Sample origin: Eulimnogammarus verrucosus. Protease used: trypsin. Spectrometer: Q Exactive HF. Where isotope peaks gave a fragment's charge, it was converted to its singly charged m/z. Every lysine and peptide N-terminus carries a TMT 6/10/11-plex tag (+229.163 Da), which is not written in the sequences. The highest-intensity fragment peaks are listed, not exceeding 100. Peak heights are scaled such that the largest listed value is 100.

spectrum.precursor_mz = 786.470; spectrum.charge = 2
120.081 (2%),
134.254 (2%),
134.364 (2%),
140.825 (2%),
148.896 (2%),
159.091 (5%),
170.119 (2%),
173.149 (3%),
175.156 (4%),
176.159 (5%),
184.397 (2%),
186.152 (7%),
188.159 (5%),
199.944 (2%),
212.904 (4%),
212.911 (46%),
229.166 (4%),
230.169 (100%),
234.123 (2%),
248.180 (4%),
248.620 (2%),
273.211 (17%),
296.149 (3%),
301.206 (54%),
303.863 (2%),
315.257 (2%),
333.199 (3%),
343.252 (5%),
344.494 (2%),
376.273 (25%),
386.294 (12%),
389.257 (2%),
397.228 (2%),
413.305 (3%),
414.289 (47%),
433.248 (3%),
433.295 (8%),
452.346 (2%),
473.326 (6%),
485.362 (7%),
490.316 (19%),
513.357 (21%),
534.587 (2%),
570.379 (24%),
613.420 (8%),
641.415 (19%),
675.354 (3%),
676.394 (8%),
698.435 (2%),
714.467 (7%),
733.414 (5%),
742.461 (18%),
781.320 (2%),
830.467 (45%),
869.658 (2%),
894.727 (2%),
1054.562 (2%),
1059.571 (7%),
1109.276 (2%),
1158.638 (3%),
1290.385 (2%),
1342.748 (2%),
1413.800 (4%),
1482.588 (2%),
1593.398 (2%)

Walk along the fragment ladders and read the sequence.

For the precursor at m/z 786.470 in charge state 2+, the neutral mass is 1570.925 Da.

y ladder (C-terminus first), start = water + proton (19.018):
y1 376.273: +357.255 = K(+229.16)
y2 433.295: +57.022 = G
y3 490.316: +57.021 = G
y4 676.394: +186.078 = W
y5 733.414: +57.020 = G
y6 830.467: +97.053 = P
y? 1059.571: +229.104 = tentatively Q + T, order unknown
y? 1158.638: +99.067 = V
Gap from the last y ion to MH+: 413.29 = tentatively A + L/I, after taking off the terminal +229.16, order unknown

b series | from N-terminus | start H+ (1.007):
b1 301.206: +300.199 = A with the terminal +229.16
b2 414.289: +113.083 = L/I
b3 513.357: +99.068 = V
b4 570.379: +57.022 = G
b5 641.415: +71.036 = A
b6 742.461: +101.046 = T

The spectrum is assigned to ALVGATPGWGGK, calculated mass 1570.924 Da. The ladders do not distinguish L from I.

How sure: 0.90
Assigned peaks:
159.091  Imm-W
230.169  whole tag
273.211  a1
301.206  b1
376.273  y1
386.294  a2
414.289  b2
433.295  y2
485.362  a3
490.316  y3
513.357  b3
570.379  b4
613.420  a5
641.415  b5
676.394  y4
714.467  a6
733.414  y5
742.461  b6
830.467  y6
1059.571  y9
1158.638  y10